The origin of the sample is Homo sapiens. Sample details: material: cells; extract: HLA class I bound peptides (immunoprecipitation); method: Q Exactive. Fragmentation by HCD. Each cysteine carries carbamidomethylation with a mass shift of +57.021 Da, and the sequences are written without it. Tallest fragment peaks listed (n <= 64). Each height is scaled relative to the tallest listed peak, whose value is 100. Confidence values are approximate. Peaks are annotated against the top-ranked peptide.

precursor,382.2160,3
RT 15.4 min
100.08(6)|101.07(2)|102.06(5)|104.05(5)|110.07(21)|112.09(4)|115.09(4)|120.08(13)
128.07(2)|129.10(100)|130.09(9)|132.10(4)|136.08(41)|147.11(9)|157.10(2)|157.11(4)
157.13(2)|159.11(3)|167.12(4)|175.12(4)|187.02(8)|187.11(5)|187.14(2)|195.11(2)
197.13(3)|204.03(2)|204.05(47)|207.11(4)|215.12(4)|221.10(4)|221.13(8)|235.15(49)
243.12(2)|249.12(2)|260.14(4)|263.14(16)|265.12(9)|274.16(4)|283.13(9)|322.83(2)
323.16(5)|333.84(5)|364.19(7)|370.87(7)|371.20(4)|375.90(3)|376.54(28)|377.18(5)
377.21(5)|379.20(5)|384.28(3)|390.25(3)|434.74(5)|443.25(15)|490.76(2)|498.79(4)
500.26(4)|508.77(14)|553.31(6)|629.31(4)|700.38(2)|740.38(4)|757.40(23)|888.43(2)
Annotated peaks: 147.11 y(1)+ +K | 390.25 y(3)+ +RS | 553.31 y(4)+ +Y | 700.38 y(5)+ +F | 757.40 y(6)+ +G | 379.20 y(6)++ | 443.25 y(7)++ +K | 508.77 y(8)++ +M | 260.14 b(2)+ +KM | 129.10 y(1)-H2O+ | 130.09 y(1)-NH3+ | 740.38 y(6)-NH3+ | 434.74 y(7)-NH3++ | 500.26 y(8)-NH3++ | 243.12 b(2)-NH3+ | 490.76 b(8)-H2O++ | 376.54 p-NH3+++ | 104.05 imm M | 112.09 imm R-NH3 | 120.08 imm F | 136.08 imm Y
Rank 1: KMKGFYRSK (99%)
Modifications: none
Monoisotopic mass: 1143.6223 Da
Bonds covered: 7 of 8
Neutral mass: 1143.626 Da
Order not shown by the fragments: R7-S8